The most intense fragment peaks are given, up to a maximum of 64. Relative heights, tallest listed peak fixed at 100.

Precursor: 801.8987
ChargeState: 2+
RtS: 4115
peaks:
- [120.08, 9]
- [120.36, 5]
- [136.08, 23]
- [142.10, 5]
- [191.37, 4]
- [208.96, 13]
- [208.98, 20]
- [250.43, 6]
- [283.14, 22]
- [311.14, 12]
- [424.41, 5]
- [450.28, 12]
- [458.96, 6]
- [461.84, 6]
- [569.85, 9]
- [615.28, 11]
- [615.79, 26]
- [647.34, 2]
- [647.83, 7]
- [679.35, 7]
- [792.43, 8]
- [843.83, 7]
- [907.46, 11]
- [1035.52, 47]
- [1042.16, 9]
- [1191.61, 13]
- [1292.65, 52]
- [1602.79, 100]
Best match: YFTGVQDINDKRF 0.99
Molecular formula: C73H107N19O22 | Calculated monoisotopic mass: 1601.7838 Da | Mass error: -0.6 ppm | Cleavages seen: 7 of 12 | From protein: Tartrate-resistant acid phosphatase type 5 (ACP5, P13686) | Taxon: Homo sapiens | Observed mass: 1601.783 Da | Residues whose order the peaks leave open: Y1-F2, G4-V5, N9-D10, K11-F13
Explained peaks:
m/z 1602.79: parent+
m/z 1292.65: y11+
m/z 1035.52: y8+
m/z 136.08: immonium Y
m/z 283.14: a2+
m/z 1191.61: y10+
m/z 450.28: y3+
m/z 311.14: b2+
m/z 907.46: y7+
m/z 120.08: immonium F
m/z 792.43: y6+
m/z 679.35: y5+

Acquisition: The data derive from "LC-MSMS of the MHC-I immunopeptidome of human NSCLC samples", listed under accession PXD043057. Species: Homo sapiens. The sample: material: lung tumor tissue; clinical group: non-small cell lung carcinoma; extract: MHC class I immunoprecipitation (W6/32), eluted peptides. No protease was used to prepare these peptides. Spectrometer: orbitrap.